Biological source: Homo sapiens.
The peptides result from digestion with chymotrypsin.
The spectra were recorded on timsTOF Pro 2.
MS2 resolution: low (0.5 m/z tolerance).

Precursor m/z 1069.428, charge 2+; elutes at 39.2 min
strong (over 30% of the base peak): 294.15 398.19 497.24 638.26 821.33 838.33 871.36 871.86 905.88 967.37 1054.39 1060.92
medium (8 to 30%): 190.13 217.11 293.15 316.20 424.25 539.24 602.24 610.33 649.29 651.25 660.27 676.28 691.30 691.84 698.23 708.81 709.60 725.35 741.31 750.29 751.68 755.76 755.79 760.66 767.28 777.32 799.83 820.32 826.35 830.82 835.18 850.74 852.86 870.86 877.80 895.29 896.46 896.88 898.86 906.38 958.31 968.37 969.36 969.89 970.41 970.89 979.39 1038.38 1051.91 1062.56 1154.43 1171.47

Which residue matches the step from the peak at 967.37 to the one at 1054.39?
Gap: 87.02 | Match: serine (S) | Residue mass: 87.03

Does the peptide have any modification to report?
Negative.

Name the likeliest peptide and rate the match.
EMEFTEAESNMNDLVSEY
Chance of being right: 0.99
Not ruled out: none

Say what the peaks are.
293.15 is y2-H2O, 398.19 is y3, 497.24 is y4, 610.33 is y5, 638.26 is b5, 725.35 is y6, 767.28 is b6, 820.32 is b7-H2O, 838.33 is b7, 967.37 is b8, 968.37 is b8 13C, 970.41 is y8, 1054.39 is b9, 1060.92 is parent-H2O++, 1154.43 is y10-NH3, 1171.47 is y10